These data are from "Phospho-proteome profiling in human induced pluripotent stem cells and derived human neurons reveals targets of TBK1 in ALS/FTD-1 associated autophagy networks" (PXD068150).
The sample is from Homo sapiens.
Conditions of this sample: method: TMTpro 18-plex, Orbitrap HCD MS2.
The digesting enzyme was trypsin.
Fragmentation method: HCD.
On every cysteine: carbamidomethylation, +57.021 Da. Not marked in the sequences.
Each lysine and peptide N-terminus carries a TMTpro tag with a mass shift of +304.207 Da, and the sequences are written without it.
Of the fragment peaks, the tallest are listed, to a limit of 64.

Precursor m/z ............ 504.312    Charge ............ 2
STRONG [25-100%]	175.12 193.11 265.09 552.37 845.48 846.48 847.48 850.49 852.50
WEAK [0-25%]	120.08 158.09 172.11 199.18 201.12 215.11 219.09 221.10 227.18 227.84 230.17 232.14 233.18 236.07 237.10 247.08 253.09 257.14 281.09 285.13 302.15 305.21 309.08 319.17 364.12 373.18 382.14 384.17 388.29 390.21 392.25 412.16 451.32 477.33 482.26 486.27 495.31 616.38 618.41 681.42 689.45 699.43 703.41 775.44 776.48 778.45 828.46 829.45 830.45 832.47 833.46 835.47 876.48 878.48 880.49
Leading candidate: SLLASGR
Match probability: 99%
Theoretical neutral mass: 1006.6096 Da; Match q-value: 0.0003; Observed mass: 1006.609 Da
Matched peaks:
158.09 → y1-NH3
175.12 → y1
215.11 → y2-NH3
232.14 → y2
302.15 → y3-NH3
305.21 → tag ion
319.17 → y3
373.18 → y4-NH3
390.21 → y4
392.25 → b1
477.33 → a2
486.27 → y5-NH3
495.31 → prec-H2O++
616.38 → y6
618.41 → b3
689.45 → b4
776.48 → b5